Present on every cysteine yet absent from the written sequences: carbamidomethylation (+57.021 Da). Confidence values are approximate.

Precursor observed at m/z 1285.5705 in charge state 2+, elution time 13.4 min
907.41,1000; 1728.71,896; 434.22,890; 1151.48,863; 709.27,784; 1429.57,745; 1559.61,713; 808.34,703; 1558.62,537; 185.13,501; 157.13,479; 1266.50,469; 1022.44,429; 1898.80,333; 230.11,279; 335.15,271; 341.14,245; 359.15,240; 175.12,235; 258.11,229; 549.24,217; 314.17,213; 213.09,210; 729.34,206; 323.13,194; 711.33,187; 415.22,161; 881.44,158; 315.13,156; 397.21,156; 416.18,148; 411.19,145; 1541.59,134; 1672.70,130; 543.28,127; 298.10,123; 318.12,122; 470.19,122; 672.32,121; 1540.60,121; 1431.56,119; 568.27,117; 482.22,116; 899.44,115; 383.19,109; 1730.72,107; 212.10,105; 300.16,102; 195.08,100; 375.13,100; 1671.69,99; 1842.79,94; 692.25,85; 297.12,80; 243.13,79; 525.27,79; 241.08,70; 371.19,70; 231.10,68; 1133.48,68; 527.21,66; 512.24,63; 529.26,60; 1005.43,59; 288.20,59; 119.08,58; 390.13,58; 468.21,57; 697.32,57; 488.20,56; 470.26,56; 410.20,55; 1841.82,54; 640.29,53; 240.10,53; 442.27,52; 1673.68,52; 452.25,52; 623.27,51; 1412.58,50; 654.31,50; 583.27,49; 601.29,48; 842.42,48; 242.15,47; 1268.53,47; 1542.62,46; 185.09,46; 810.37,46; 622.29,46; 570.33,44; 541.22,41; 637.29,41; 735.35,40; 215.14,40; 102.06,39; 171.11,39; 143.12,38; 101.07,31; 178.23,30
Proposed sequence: AIETQEGLGIEYDEDVVCDVCR - 0.99
Modified residues: only the fixed ones
Formula: C106H168N28O42S2
Intensity explained: 79%
Cleavages seen: 20 of 21
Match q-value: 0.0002
Order not shown by the fragments: A1-I2
Peak assignments:
907.41  y7
1728.71  y14
434.22  y3
1151.48  y9
709.27  y5
1429.57  y11
808.34  y6
1558.62  y12
185.13  b2
157.13  a2
1266.50  y10
1022.44  y8
1898.80  y16
230.11  int. TQ
335.15  y2
341.14  int. ETQ-H2O
359.15  int. ETQ
175.12  y1
258.11  int. QE
549.24  y4
314.17  b3
213.09  int. ET-H2O
729.34  b7
711.33  b7-H2O
415.22  b4
881.44  b9-H2O
315.13  int. QEG
397.21  b4-H2O
416.18  int. TQEG
1541.59  y12-NH3
1672.70  y13 M+1
543.28  b5
318.12  y2-NH3
672.32  b6
1540.60  y12-H2O
899.44  b9
212.10  int. TQ-H2O
300.16  int. EGL
375.13  int. VCD
1671.69  y13
692.25  y5-NH3
297.12  int. QEG-H2O
243.13  int. IE
525.27  b5-H2O
231.10  int. ET
1133.48  y9-H2O
488.20  int. ETQE
240.10  int. QE-H2O
654.31  b6-H2O
842.42  b8
215.14  int. IE-CO
102.06  E immonium
171.11  int. GL
143.12  int. GL-CO
101.07  Q immonium

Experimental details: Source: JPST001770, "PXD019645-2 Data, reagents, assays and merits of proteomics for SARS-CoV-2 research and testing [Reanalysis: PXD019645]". Digestion was done with trypsin. Acquisition was done on Orbitrap Fusion Lumos.